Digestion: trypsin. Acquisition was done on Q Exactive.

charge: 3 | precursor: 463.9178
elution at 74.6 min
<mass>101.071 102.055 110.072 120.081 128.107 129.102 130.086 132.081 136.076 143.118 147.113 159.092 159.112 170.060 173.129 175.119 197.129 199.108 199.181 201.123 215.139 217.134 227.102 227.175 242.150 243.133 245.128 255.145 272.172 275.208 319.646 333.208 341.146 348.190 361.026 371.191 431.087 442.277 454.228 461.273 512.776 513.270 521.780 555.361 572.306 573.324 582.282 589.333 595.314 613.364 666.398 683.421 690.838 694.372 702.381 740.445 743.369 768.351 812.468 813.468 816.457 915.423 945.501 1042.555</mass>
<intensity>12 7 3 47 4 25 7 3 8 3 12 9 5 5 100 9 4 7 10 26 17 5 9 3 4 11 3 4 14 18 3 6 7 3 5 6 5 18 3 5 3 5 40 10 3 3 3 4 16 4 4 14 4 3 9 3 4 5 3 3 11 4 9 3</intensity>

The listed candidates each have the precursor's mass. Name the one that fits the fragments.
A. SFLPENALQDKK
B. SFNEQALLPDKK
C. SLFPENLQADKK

The answer is SLFPENLQADKK, option C.

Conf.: very high
Ions assigned:
- 101.07: Imm-Q
- 102.06: Imm-E
- 120.08: Imm-F
- 129.10: y1-H2O
- 130.09: y1-NH3
- 147.11: y1
- 173.13: a2
- 199.11: internal-PE-CO
- 201.12: b2
- 217.13: internal-FP-CO
- 227.10: internal-PE
- 242.15: internal-LQ
- 245.13: internal-FP
- 275.21: y2
- 341.15: internal-PEN
- 348.19: b3
- 454.23: internal-PENL
- 461.27: y4
- 512.78: y9-H2O^2
- 513.27: y9-NH3^2
- 521.78: y9^2
- 572.31: y5-NH3
- 589.33: y5
- 595.31: y10^2
- 816.46: y7
- 945.50: y8
- 1042.56: y9